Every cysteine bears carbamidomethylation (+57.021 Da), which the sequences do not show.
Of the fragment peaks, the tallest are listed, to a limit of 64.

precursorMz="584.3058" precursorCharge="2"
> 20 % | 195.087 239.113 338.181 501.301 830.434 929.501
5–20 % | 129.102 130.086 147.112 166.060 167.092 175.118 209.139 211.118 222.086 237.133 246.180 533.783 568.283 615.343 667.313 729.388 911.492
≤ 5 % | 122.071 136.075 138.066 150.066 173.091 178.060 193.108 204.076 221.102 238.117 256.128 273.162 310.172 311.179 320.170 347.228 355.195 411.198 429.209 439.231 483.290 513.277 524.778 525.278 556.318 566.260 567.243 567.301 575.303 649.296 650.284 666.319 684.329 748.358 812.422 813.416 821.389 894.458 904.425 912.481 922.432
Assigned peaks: {"b2": 239.113, "y9": 929.501, "y8": 830.434, "b3": 338.181, "y5": 501.301, "y10(2+)": 533.783, "y1": 147.112, "a2": 211.118, "y1-H2O": 129.102, "b6": 667.313, "y1-NH3": 130.086, "y2": 246.180, "y7": 729.388, "internal-HV": 237.133, "y9-H2O": 911.492, "internal-HV-CO": 209.139, "y6": 615.343, "p-H2O(2+)": 575.303, "b2-H2O": 221.102, "y9-NH3": 912.481, "b9-H2O": 904.425, "b3-H2O": 320.170, "y8-H2O": 812.422, "internal-PGT-H2O": 238.117, "y5-H2O": 483.290, "b4": 439.231, "internal-VTNN": 429.209, "y3": 347.228, "internal-PGT": 256.128, "b6-NH3": 650.284, "internal-PGTV": 355.195, "b8(2+)": 411.198, "b8": 821.389, "y10-H2O(2+)": 524.778, "b9": 922.432}
Rank 1: THVTNNPGTVK
Est. probability: 0.99
Precursor mass error: -6.3 ppm
Intensity explained: 75%
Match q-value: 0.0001
Taxon: Mus musculus

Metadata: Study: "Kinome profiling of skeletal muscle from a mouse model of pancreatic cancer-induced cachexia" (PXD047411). Derived from Mus musculus. The study examines how pancreatic cancer-induced cachexia changes the active kinome of skeletal muscle. Mice received orthotopic pancreatic cancer cells or a sham surgery. Quadriceps muscle was collected when tumour-bearing mice showed cachexia and was profiled by kinase inhibitor bead enrichment and LC-MS/MS. Recorded for this sample: strain: C57BL/6J; material: quadriceps muscle; extract: multiplexed kinase inhibitor bead enrichment. enzyme=trypsin. The instrument was Q Exactive HF, and the fragmentation method was HCD.